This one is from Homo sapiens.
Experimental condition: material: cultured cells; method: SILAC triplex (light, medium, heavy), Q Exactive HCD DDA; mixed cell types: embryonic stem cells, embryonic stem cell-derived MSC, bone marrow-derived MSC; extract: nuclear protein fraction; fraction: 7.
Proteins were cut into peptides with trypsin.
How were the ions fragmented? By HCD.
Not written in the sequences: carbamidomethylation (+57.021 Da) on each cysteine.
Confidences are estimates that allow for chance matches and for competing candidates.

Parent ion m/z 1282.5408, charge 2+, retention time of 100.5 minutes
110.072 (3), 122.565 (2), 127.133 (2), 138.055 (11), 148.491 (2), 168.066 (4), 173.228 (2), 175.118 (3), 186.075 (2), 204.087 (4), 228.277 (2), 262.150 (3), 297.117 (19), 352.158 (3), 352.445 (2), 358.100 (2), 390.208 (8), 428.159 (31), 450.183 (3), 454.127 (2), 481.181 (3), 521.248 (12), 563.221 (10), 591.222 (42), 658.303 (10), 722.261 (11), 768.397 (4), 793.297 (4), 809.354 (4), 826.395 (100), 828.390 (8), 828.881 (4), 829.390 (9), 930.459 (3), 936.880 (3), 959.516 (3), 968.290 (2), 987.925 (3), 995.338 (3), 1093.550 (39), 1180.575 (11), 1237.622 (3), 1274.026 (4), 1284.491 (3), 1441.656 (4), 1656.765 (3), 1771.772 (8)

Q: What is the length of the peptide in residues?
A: Residues: 23.

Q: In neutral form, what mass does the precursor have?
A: 2563.067 Da, obtained as 2 × (m/z − 1.00728).

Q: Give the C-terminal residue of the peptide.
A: R, arginine.

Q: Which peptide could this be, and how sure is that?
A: (pyro)-QGQMYMADSQCTSPGIPAHMQSR
Posterior probability: 99%

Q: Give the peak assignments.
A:
Imm-H 110.072
y1 175.118
y2 262.150
b3 297.117
y3 390.208
b4 428.159
y4 521.248
b5 591.222
y5 658.303
b6 722.261
b7 793.297
y7 826.395
y15(2+) 828.881
y15(2+) M+1 829.390
y10 1093.550
y11 1180.575
precursor-NH3(2+) 1274.026
y13 1441.656
y15 1656.765
y16 1771.772

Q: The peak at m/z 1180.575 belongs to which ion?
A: Assignment for m/z 1180.575: y11, i.e. the last 11 residues (SPGIPAHMQSR), charge 1+.

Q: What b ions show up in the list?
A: b3, b4, b5, b6 and b7.

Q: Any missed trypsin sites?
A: No site was missed.

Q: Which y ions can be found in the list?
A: y1, y2, y3, y4, y5, y7, y10, y11, y13, y15 and y16.